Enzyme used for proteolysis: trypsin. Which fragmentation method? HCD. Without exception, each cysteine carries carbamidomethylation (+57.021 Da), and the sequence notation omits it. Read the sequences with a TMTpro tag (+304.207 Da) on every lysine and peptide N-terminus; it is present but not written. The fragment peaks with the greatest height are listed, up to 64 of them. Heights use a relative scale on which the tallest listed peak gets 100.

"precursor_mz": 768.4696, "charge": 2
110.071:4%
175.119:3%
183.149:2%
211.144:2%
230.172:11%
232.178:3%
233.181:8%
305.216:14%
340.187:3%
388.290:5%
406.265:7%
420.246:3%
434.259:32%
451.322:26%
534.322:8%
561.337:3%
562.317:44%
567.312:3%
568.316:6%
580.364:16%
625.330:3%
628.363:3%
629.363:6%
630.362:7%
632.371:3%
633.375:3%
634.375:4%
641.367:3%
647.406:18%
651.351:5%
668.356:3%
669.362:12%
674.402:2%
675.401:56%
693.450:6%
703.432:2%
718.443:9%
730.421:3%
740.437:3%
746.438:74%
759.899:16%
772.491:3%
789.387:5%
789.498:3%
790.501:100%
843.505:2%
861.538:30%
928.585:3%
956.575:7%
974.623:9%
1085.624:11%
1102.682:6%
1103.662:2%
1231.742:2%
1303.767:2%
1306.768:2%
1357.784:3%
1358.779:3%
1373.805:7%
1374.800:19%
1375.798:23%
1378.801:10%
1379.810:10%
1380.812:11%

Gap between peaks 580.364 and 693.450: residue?
The gap amounts to 113.086; the matching residue is leucine or isoleucine (L/I) at residue mass 113.084.

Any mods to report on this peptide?
No, there is none to report.

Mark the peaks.
451.322 -> y1; 580.364 -> y2; 693.450 -> y3; 790.501 -> y4; 861.538 -> y5; 974.623 -> y6; 1102.682 -> y7; 434.259 -> b1; 562.317 -> b2; 675.401 -> b3; 746.438 -> b4; 956.575 -> b6; 1085.624 -> b7; 772.491 -> y4-H2O; 406.265 -> a1; 534.322 -> a2; 647.406 -> a3; 718.443 -> a4; 928.585 -> a6; 183.149 -> PL-CO internal; 211.144 -> PL internal; 340.187 -> PLE internal; 305.216 -> intact tag

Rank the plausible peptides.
{"EQLAPLEK": 0.99}

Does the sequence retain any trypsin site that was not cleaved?
The peptide contains none.